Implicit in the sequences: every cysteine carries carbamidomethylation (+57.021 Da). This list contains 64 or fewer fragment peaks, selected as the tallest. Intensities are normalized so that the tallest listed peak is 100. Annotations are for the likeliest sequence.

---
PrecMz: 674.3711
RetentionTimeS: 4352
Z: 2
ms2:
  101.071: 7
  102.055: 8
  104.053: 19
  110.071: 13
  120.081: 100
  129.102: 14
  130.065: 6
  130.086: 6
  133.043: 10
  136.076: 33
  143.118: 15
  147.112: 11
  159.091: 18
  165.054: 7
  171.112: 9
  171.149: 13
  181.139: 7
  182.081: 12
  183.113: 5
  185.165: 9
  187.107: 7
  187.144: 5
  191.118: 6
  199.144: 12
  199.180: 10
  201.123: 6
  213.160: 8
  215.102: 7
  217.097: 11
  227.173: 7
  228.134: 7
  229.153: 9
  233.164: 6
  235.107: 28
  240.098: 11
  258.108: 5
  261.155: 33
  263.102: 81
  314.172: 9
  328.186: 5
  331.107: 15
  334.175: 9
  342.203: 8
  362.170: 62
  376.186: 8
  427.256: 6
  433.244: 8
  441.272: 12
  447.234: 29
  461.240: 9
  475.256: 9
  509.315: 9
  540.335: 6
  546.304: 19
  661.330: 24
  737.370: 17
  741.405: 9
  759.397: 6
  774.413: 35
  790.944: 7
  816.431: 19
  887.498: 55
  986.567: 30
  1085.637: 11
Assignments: y1 at 147.112, y2 at 261.155, y3 at 447.234, y4 at 546.304, y5 at 661.330, y6 at 774.413, y7 at 887.498, y8 at 986.567, y9 at 1085.637, b2 at 263.102, b3 at 362.170, b4 at 461.240, y1-H2O at 129.102, y1-NH3 at 130.086, a2 at 235.107, a3 at 334.175, a4 at 433.244, int VV-CO at 171.149, int VL-CO at 185.165, int DV-CO at 187.107, int VV at 199.144, int LL-CO at 199.180, int VL at 213.160, int DV at 215.102, int LL at 227.173, int DVV at 314.172, int LDV at 328.186, int LLD at 342.203, int DVVL at 427.256, int VLLD at 441.272, F immonium at 120.081, W immonium at 159.091
Possible identities:
  FDVVLLDVWNK - near certain
Mods: none
Chemical formula: C65H98N14O17
Monoisotopic mass: 1346.7234 Da
Intensity explained: 68%
Residues the ladder does not order: F1-D2

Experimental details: The analysed material came from Homo sapiens. Experimental condition: strain: HCA2-hTert; material: primary fibroblasts; genotype: ATG5 knockout; treatment: heavy SILAC labeling (13C6 Arg, 13C6 Lys); time: 4 days of labeling; medium: SILAC MEM with 15% dialyzed FBS; setting: confluent quiescent culture; fraction: 6. Ions fragmented via HCD.